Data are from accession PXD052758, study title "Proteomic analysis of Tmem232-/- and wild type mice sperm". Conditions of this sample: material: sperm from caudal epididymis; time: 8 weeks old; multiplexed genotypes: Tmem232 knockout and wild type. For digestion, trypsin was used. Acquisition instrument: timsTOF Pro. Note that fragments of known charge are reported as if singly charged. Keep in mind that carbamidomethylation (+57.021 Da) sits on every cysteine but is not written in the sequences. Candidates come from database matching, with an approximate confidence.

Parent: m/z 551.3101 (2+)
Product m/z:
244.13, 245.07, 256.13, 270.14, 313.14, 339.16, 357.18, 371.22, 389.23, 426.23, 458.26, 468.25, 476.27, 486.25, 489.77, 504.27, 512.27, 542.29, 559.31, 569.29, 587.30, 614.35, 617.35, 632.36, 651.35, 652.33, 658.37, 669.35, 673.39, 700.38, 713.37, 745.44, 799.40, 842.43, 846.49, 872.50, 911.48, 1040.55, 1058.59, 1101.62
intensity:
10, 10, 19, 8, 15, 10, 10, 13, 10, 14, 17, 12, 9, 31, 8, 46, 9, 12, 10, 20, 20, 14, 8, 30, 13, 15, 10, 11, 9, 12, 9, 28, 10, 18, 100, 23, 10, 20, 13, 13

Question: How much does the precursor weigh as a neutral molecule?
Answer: Mass (neutral) 1100.606 Da, computed as (m/z − 1.00728) × 2.

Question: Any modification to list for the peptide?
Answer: No, there is none to report.

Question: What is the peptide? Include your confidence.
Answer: NIEIKDELK
Confidence: very high
Other contenders: none

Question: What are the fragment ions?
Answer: 389.23 -> y(3); 504.27 -> y(4); 632.36 -> y(5); 745.44 -> y(6); 357.18 -> b(3); 713.37 -> b(6); 842.43 -> b(7); 371.22 -> y(3)-H2O; 486.25 -> y(4)-H2O; 614.35 -> y(5)-H2O; 339.16 -> b(3)-H2O

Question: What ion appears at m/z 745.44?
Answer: m/z: 745.44 | Ion: y(6) | Description: the last 6 residues (IKDELK), charge 1+

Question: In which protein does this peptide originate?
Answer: UPF0461 protein C5orf24 homolog (Q80X32), residues 71 to 79.

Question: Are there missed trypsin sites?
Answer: Count: 1. Location: after K5.

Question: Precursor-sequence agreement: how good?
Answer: Since the calculated m/z is 551.3111, the error works out to -1.9 ppm.